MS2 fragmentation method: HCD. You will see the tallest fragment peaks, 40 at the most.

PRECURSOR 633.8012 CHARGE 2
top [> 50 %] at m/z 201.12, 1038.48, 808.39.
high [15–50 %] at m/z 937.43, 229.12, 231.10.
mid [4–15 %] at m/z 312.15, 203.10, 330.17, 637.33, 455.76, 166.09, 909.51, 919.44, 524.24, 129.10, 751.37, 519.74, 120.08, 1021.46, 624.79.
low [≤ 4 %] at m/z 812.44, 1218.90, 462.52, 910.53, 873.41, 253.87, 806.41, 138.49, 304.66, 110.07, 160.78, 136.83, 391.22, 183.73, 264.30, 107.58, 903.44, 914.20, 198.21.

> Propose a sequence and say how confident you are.
DITEGNLRDSF
P(correct): 99%
Alternatives: n/a

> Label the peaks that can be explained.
[(120.08, "F immonium"), (166.09, "y1"), (201.12, "a2"), (203.10, "internal TE-CO"), (229.12, "b2"), (231.10, "internal TE"), (312.15, "b3-H2O"), (330.17, "b3"), (519.74, "y9++"), (524.24, "y4"), (624.79, "precursor-H2O++"), (637.33, "y5"), (751.37, "y6"), (808.39, "y7"), (937.43, "y8"), (1021.46, "y9-NH3"), (1038.48, "y9")]

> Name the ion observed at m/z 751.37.
m/z 751.37 represents y6, namely the last 6 residues (NLRDSF), charge 1+.

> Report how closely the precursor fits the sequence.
-0.7 ppm, based on a calculated m/z of 633.8017.